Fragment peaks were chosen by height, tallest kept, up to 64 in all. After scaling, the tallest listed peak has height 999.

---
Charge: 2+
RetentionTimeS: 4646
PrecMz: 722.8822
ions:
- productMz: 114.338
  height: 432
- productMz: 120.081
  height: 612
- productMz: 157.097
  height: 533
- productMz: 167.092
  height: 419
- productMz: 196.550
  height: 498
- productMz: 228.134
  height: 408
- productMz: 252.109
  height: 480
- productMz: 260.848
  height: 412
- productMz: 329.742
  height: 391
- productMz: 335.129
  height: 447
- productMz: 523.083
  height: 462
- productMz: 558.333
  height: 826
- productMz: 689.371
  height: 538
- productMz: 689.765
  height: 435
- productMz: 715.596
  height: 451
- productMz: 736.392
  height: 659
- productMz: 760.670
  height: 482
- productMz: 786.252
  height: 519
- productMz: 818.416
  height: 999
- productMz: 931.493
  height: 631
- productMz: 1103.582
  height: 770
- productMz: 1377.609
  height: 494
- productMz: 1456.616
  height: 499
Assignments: y7 818.416 | y5 558.333 | y10 1103.582 | y8 931.493 | y6 689.371 | b2 157.097
Assignment: VGGQTALEMGLVNR
Confidence: 0.90
Alternatives: none
PTMs: none
Chemical formula: C60H105N19O20S
Cleavages seen: 6 of 13
Source protein: Enoyl CoA hydratase domain containing 2 (ECHDC2, A0A671VB09)
Position in protein: 237-250
Protein's organism: Sparus aurata
Residues whose order the peaks leave open: V1-G2, G3-Q4, T5-A6, G10-R14

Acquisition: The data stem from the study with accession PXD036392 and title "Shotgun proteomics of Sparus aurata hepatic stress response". Material from Sparus aurata was analysed. The sample: material: liver; trial: hypoxia; time: 48 h. The protease used was trypsin. Spectra from Q Exactive.